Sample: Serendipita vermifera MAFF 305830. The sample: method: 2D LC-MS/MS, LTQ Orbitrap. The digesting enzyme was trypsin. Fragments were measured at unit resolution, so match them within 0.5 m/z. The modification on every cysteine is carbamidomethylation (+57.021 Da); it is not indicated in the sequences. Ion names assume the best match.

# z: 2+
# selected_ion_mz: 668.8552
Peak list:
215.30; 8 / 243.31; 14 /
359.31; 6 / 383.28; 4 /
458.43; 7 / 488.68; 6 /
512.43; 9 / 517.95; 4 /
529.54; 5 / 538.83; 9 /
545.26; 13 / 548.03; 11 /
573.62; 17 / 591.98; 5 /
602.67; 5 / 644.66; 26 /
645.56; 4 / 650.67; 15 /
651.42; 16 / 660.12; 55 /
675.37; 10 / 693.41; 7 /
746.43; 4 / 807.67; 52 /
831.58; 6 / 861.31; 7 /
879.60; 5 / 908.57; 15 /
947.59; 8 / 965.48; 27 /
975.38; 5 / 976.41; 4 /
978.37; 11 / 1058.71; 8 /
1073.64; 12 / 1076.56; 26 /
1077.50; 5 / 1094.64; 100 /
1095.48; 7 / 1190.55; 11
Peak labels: [(215.30, "a2"), (243.31, "b2"), (359.31, "y3"), (458.43, "y4"), (512.43, "b5-18"), (538.83, "y10-18^2"), (548.03, "y10^2"), (573.62, "y5"), (644.66, "y6"), (645.56, "y6 isotope"), (660.12, "precursor-18^2"), (675.37, "b6-18"), (693.41, "b6"), (746.43, "b7-18"), (807.67, "y7"), (861.31, "b8-18"), (879.60, "b8"), (908.57, "y8"), (947.59, "y9-18"), (965.48, "y9"), (978.37, "b9"), (1073.64, "b10-18"), (1076.56, "y10-18"), (1077.50, "y10-18 isotope"), (1094.64, "y10"), (1095.48, "y10 isotope"), (1190.55, "b11")]
Putative IDs:
#1 LEEGTYADVLVK (prob. 0.99)
PTMs: none
Monoisotopic mass: 1335.6922 Da
Precursor mass error: +2.7 ppm
Intensity explained: 83%
Cleavages seen: 9 of 11
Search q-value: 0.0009